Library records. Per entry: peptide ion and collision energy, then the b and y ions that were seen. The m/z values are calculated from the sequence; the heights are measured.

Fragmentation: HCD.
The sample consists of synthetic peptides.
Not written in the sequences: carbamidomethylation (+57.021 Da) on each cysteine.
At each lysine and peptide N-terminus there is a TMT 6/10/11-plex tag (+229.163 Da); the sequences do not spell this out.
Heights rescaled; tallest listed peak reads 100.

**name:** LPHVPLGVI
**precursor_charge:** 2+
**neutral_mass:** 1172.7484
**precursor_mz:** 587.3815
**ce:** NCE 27
m/z  intensidade  atribuição
132.10  2  y1
231.17  3  y2
288.19  2  y3
338.72  24  b4 2+
343.25  13  b1
387.25  10  b5 2+
401.28  2  y4
443.79  30  b6 2+
472.30  45  b7 2+
498.33  82  y5
521.83  53  b8 2+
577.37  25  b3
597.40  7  y6
676.43  100  b4
831.51  2  y8
886.57  1  b6
943.59  2  b7

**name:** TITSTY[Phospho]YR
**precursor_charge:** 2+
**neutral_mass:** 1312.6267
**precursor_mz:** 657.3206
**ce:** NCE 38
m/z  intensidade  atribuição
175.12  100  y1
331.22  83  b1
338.18  13  y2
444.30  48  b2
545.35  32  b3
581.21  8  y3
632.38  25  b4
682.26  10  y4
733.43  35  b5
769.29  23  y5
870.34  38  y6
976.46  19  b6
983.42  26  y7

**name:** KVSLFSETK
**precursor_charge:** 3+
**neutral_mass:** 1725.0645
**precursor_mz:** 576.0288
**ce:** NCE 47
m/z  intensidade  atribuição
294.22  48  b1 2+
343.75  35  b2 2+
376.28  39  y1
387.27  100  b3 2+
443.81  23  b4 2+
477.32  33  y2
517.34  14  b5 2+
560.86  7  b6 2+
587.43  21  b1
606.37  11  y3
625.38  4  b7 2+
686.50  7  b2
693.40  22  y4
773.53  10  b3
840.47  11  y5
886.61  5  b4
953.55  3  y6
1033.68  3  b5
1040.58  5  y7
1120.71  2  b6
1139.65  3  y8

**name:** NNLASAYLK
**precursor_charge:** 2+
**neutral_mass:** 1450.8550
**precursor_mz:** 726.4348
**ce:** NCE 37
m/z  intensidade  atribuição
344.21  59  b1
376.28  92  y1
458.26  100  b2
489.36  50  y2
571.34  70  b3
642.38  60  b4
652.42  43  y3
723.46  28  y4
729.41  52  b5
800.45  52  b6
810.49  46  y5
881.53  41  y6
963.51  39  b7
994.61  12  y7
1076.59  14  b8
1108.66  9  y8

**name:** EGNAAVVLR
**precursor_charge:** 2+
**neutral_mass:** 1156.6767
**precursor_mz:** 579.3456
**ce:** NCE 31
m/z  intensidade  atribuição
175.12  81  y1
288.20  6  y2
359.21  24  b1
387.27  5  y3
416.23  4  b2
486.34  3  y4
530.28  10  b3
557.38  8  y5
601.31  26  b4
628.41  9  y6
672.35  74  b5
742.46  6  y7
771.42  100  b6
799.48  43  y8
870.49  71  b7
983.57  35  b8

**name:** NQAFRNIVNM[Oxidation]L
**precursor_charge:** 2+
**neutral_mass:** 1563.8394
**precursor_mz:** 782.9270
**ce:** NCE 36
m/z  intensidade  atribuição
132.10  5  y1
279.14  7  y2
344.21  29  b1
393.18  6  y3
423.74  20  b5 2+
480.76  30  b6 2+
537.31  41  b7 2+
543.31  27  b3
586.84  47  b8 2+
643.86  100  b9 2+
690.38  15  b4
717.38  19  b10 2+
846.48  3  b5
960.52  6  b6
1073.61  7  b7
1172.67  14  b8
1286.72  9  b9

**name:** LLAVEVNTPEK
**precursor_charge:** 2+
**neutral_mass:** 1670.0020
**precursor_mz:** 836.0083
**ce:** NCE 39
m/z  intensidade  atribuição
343.25  88  b1
376.28  51  y1
456.34  74  b2
505.32  4  y2
527.38  81  b3
602.37  100  y3
626.44  42  b4
703.42  22  y4
755.49  55  b5
817.46  23  y5
854.55  21  b6
916.53  16  y6
968.60  17  b7
1045.57  15  y7
1069.65  10  b8
1144.64  9  y8
1215.68  10  y9
1295.74  2  b10
1328.76  9  y10

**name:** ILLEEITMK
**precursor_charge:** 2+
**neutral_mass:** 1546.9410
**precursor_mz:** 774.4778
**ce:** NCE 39
m/z  intensidade  atribuição
343.25  100  b1
376.28  50  y1
456.34  74  b2
507.32  29  y2
569.42  37  b3
608.36  49  y3
698.46  34  b4
721.45  26  y4
827.51  45  b5
850.49  23  y5
940.59  18  b6
979.53  23  y6
1041.64  12  b7
1092.62  20  y7
1172.68  2  b8
1205.70  22  y8

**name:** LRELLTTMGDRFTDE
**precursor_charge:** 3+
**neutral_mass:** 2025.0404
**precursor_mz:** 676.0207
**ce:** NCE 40
m/z  intensidade  atribuição
148.06  39  y1
250.18  48  b2 2+
263.09  30  y2
314.70  88  b3 2+
343.25  23  b1
371.24  43  b4 2+
427.79  41  b5 2+
478.31  29  b6 2+
528.83  54  b7 2+
594.35  30  b8 2+
622.87  19  b9 2+
667.30  59  y5
680.38  100  b10 2+
741.48  14  b4
839.35  91  y7
970.39  57  y8
1056.66  12  b7
1071.44  43  y9
1172.49  32  y10

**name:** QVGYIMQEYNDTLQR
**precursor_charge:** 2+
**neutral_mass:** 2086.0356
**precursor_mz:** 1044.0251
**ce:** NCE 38
m/z  intensidade  atribuição
175.12  31  y1
303.18  7  y2
358.23  100  b1
416.26  7  y3
457.30  26  b2
514.32  33  b3
517.31  70  y4
632.34  5  y5
677.38  40  b4
746.38  4  y6
790.47  26  b5
909.44  10  y7
921.51  11  b6
1038.49  5  y8
1049.57  7  b7
1166.54  4  y9
1178.61  7  b8
1297.58  9  y10
1341.67  1  b9
1410.67  5  y11
1573.73  2  y12
1630.75  6  y13
1729.82  3  y14

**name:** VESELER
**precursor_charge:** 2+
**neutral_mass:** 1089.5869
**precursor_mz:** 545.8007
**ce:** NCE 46
m/z  intensidade  atribuição
175.12  100  y1
304.16  7  y2
329.24  8  b1
417.25  8  y3
458.28  10  b2
545.31  22  b3
546.29  11  y4
633.32  7  y5
674.36  23  b4
762.36  3  y6
787.44  3  b5

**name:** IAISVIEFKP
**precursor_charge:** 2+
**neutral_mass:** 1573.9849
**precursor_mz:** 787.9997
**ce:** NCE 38
m/z  intensidade  atribuição
343.25  77  b1
414.29  100  b2
473.33  37  y2
527.38  57  b3
614.41  55  b4
620.40  31  y3
713.48  42  b5
730.47  83  b9 2+
749.44  27  y4
826.56  30  b6
862.52  21  y5
955.60  35  b7
961.59  9  y6
1048.62  23  y7
1102.67  14  b8
1161.71  9  y8
1232.75  16  y9